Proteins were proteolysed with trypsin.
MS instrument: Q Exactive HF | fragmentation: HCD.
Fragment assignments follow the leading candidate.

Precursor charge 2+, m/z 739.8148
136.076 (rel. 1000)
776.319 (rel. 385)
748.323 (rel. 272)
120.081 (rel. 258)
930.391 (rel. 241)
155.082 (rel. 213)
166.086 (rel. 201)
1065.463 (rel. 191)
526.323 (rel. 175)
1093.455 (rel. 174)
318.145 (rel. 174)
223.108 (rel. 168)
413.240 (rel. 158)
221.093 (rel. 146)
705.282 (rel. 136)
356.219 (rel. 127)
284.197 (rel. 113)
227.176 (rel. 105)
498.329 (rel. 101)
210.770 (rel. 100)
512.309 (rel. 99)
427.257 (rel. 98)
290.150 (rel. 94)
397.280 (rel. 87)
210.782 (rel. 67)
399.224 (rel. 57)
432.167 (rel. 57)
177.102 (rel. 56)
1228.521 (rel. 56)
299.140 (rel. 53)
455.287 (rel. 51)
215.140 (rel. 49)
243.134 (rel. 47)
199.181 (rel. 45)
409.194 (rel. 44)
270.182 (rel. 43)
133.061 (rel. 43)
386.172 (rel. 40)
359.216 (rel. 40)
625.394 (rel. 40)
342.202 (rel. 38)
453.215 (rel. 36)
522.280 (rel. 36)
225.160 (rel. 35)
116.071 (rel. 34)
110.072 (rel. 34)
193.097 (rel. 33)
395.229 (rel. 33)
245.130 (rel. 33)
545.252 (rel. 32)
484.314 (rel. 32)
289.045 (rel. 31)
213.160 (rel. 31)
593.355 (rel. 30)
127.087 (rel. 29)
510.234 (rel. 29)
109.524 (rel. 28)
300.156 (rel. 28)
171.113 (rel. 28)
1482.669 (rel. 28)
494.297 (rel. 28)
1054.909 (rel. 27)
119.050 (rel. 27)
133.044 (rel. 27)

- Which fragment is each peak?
  166.086 [y1], 223.108 [y2], 386.172 [y3], 432.167 [b3], 545.252 [b4], 705.282 [b5], 776.319 [b6], 930.391 [b8], 1093.455 [b9], 748.323 [a6], 1065.463 [a9], 127.087 [internal-PG-CO], 155.082 [internal-PG], 193.097 [internal-GY-CO], 221.093 [internal-GY], 318.145 [internal-PGY], 120.081 [imm(F)], 133.044 [imm(C(cam))], 136.076 [imm(Y)]

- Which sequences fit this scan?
  1) RC(+57.02)DLC(+57.02)APGYYGF: 0.99

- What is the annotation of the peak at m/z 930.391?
  You are looking at b8 at m/z 930.391, which corresponds to the first 8 residues (RCDLCAPG), charge 1+.